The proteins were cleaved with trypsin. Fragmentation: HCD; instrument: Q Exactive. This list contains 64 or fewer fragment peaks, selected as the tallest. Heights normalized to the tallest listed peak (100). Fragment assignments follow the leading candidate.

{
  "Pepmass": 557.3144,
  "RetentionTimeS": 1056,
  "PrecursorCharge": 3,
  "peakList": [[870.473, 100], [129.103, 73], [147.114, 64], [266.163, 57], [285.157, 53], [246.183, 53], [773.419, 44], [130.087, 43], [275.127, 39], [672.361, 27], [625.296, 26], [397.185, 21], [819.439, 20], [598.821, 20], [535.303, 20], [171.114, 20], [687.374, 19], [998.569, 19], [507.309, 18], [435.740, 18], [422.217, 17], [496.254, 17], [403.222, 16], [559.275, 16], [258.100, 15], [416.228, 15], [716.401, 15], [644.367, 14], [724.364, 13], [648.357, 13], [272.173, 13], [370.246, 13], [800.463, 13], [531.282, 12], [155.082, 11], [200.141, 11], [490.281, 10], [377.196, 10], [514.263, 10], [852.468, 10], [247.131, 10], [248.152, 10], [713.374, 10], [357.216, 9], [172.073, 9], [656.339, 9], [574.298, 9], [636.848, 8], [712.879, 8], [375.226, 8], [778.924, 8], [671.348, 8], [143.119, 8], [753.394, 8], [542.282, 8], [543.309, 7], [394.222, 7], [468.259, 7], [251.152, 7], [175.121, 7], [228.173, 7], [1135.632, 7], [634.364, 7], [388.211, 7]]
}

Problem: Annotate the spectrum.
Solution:
147.114  y1
246.183  y2
375.226  y3
716.401  y7
773.419  y8
870.473  y9
435.740  y9^2
998.569  y10
1135.632  y11
636.848  y12^2
778.924  y15^2
171.114  b2
285.157  b3
535.303  b5
672.361  b6
800.463  b7
598.821  b12^2
648.357  b13^2
712.879  b14^2
129.103  y1-H2O
130.087  y1-NH3
228.173  y2-H2O
357.216  y3-H2O
852.468  y9-H2O
143.119  a2
507.309  a5
644.367  a6
155.082  internal PG
172.073  internal GN
247.131  internal HH-CO
251.152  internal IH
266.163  internal HK
275.127  internal HH
388.211  internal IHH
397.185  internal PGGGQ
403.222  internal HHK
422.217  internal GNIH
496.254  internal PGGGQV
713.374  b14^2 iso1

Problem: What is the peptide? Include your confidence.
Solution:
* LGNIHHKPGGGQVEVK, 99%

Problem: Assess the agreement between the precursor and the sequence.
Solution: m/z calculated: 557.3093. Resulting error: +9.2 ppm.